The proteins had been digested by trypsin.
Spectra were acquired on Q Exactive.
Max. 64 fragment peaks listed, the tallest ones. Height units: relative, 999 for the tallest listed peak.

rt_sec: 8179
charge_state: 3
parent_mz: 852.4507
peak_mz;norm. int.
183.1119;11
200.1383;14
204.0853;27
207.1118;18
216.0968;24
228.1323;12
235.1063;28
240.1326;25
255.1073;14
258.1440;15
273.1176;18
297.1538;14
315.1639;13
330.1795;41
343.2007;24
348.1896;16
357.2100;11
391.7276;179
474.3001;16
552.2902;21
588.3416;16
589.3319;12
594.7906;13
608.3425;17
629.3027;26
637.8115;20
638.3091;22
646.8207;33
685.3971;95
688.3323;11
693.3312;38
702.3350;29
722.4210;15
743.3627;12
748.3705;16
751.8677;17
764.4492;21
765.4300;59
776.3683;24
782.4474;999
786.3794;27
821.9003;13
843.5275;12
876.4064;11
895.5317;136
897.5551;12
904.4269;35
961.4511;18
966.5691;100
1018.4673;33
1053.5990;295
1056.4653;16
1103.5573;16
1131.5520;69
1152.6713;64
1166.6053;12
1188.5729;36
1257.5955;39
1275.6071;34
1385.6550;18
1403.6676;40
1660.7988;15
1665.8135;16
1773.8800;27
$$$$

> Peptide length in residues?
24 amino acid residues.

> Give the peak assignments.
mz,ion
200.1383,internal-QV-CO
207.1118,a(2)
216.0968,internal-SQ
228.1323,internal-QV
235.1063,b(2)
240.1326,internal-LGS-H2O
255.1073,internal-GSQ-H2O
258.1440,internal-LGS
273.1176,internal-GSQ
297.1538,internal-SQV-H2O
315.1639,internal-SQV
330.1795,b(3)-H2O
343.2007,y(6)^2+
348.1896,b(3)
391.7276,y(7)^2+
474.3001,y(4)
588.3416,y(5)
594.7906,b(11)^2+
629.3027,b(12)-H2O^2+
638.3091,b(12)^2+
685.3971,y(6)
693.3312,b(13)-H2O^2+
702.3350,b(13)^2+
743.3627,b(14)-NH3^2+
748.3705,a(6)
751.8677,b(14)^2+
776.3683,b(6)
782.4474,y(7)
786.3794,b(15)-H2O^2+
821.9003,b(16)-H2O^2+
895.5317,y(8)
904.4269,b(7)
961.4511,b(8)
966.5691,y(9)
1018.4673,b(9)
1053.5990,y(10)
1103.5573,a(10)
1131.5520,b(10)
1152.6713,y(11)
1188.5729,b(11)
1257.5955,b(12)-H2O
1275.6071,b(12)
1385.6550,b(13)-H2O
1403.6676,b(13)
1660.7988,b(16)
1773.8800,b(17)

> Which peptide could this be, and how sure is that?
FSLYQHQGGLGSQVSALPPNSLVR [99%]

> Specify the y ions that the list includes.
y4, y5, y6, y7, y8, y9, y10 and y11.

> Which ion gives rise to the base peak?
The peak at m/z 782.4474 comes from y(7), that is, the last 7 residues (PPNSLVR), charge 1+.

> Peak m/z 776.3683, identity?
Peak m/z 776.3683 -> b(6): the first 6 residues (FSLYQH), charge 1+.